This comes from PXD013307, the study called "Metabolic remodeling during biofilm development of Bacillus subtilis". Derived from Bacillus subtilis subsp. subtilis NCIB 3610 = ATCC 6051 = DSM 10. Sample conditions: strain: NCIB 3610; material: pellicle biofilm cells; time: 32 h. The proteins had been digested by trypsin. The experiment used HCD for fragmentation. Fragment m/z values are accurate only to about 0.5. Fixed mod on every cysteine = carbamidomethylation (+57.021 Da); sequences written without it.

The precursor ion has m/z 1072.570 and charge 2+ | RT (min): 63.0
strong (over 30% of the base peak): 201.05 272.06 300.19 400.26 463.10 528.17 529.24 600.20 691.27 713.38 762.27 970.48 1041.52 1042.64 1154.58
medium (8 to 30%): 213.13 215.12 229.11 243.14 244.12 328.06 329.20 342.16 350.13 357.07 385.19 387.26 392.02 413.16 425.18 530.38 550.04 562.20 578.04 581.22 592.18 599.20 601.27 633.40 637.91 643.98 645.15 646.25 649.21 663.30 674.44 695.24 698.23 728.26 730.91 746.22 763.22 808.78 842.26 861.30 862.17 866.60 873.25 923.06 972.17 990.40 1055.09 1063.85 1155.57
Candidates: {"AEVLDYAVELAQELAEKPR": 0.99}
PTMs: none
Molecular formula: C95H154N24O32
Share of listed intensity explained: 59%
Backbone bonds with an ion: 14 of 18
From protein: Bacillaene synthase decarboxylase PksI (pksI, P40802)
Protein's organism: Bacillus subtilis
Peak annotations:
| m/z | ion |
|---|---|
| 400.26 | y3 |
| 529.24 | y4 |
| 600.20 | y5 |
| 713.38 | y6 |
| 970.48 | y8 |
| 1041.52 | y9 |
| 1154.58 | y10 |
| 578.04 | y10 2+ |
| 866.60 | y15 2+ |
| 923.06 | y16 2+ |
| 201.05 | b2 |
| 300.19 | b3 |
| 413.16 | b4 |
| 528.17 | b5 |
| 691.27 | b6 |
| 762.27 | b7 |
| 861.30 | b8 |
| 990.40 | b9 |
| 385.19 | a4 |
| 663.30 | a6 |
| 272.06 | y2 or a3 |
| 530.38 | y4 isotope |
| 601.27 | y5 isotope |
| 763.22 | b7 isotope |
| 1042.64 | y9 isotope |
| 1155.57 | y10 isotope |